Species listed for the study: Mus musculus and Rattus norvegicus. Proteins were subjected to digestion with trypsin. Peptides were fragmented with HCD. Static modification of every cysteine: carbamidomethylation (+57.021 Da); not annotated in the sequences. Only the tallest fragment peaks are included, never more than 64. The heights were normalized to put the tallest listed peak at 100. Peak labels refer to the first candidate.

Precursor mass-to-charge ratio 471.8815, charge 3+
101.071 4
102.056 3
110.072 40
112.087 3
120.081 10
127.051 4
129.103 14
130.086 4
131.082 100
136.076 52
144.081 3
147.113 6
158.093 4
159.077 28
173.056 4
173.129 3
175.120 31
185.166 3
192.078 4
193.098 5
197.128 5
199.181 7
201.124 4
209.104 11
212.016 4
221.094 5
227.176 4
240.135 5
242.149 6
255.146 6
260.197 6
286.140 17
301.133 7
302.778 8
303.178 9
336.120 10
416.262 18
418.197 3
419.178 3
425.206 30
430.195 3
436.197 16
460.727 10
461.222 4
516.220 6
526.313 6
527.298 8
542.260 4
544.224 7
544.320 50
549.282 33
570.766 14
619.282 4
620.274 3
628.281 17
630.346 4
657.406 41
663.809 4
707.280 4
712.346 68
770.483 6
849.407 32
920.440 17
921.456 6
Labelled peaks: 175.120: y1; 436.197: y3; 549.282: y4; 712.346: y5; 849.407: y6; 425.206: y6(2+); 920.440: y7; 460.727: y7(2+); 542.260: y8(2+); 570.766: y9(2+); 628.281: y10(2+); 663.809: y11(2+); 159.077: b2; 158.093: y1-NH3; 419.178: y3-NH3; 619.282: y10-H2O(2+); 131.082: a2; 193.098: GY-CO internal; 209.104: AH internal; 221.094: GY internal; 301.133: HY internal; 336.120: DGY internal; 110.072: imm(H); 112.087: imm(R-NH3); 136.076: imm(Y)
Best candidate: SADGYAHYLTCR - secure, 99%
Modifications: only the fixed ones; Molecular formula: C60H88N18O20S; Precursor error: +5.9 ppm; Bonds covered: 10 of 11; Stretches of unproven order: T10-C11
Another precursor seems to contribute: GDIIQLQR/2 at m/z 471.77, with 173.056: b2; 286.140: b3; 303.178: y2; 416.262: y3; 544.320: y4; 657.406: y5